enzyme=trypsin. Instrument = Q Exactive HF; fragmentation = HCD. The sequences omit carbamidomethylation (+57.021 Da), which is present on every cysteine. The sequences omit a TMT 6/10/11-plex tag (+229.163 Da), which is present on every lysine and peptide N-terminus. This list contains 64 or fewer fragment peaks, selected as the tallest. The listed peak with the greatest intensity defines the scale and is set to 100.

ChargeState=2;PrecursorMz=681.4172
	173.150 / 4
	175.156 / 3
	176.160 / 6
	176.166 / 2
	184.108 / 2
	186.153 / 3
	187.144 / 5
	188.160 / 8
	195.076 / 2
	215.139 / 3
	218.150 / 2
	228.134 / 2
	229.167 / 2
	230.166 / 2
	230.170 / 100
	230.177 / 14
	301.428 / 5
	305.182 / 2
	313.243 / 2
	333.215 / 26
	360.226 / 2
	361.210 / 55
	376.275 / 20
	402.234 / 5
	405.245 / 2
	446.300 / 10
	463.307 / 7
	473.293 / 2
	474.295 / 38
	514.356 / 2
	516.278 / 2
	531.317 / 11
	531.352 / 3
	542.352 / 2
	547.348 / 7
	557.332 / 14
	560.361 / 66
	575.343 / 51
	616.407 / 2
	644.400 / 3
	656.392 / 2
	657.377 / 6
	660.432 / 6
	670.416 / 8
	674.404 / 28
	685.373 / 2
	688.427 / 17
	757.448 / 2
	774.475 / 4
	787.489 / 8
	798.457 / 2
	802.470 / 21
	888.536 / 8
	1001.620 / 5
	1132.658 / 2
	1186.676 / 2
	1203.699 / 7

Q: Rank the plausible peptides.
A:
#1 MLTINPSK (prob. 99%)

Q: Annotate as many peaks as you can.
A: y1 at 376.28 | y2 at 463.31 | y3 at 560.36 | y4 at 674.40 | y5 at 787.49 | y6 at 888.54 | y7 at 1001.62 | b1 at 361.21 | b2 at 474.30 | b3 at 575.34 | b4 at 688.43 | b5 at 802.47 | y3-H2O at 542.35 | y4-H2O at 656.39 | y4-NH3 at 657.38 | b3-H2O at 557.33 | b4-H2O at 670.42 | a1 at 333.22 | a2 at 446.30 | a3 at 547.35 | a4 at 660.43 | a5 at 774.48 | internal LT-CO at 187.14 | internal LT at 215.14 | internal IN at 228.13 | whole tag at 230.17

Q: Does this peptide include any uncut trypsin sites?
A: No site was missed.

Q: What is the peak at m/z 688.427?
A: Ion: b4. m/z: 688.427. Corresponds to the first 4 residues (MLTI), charge 1+.

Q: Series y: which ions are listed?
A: y1, y2, y3, y4, y5, y6 and y7.

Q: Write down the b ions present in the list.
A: b1, b2, b3, b4 and b5.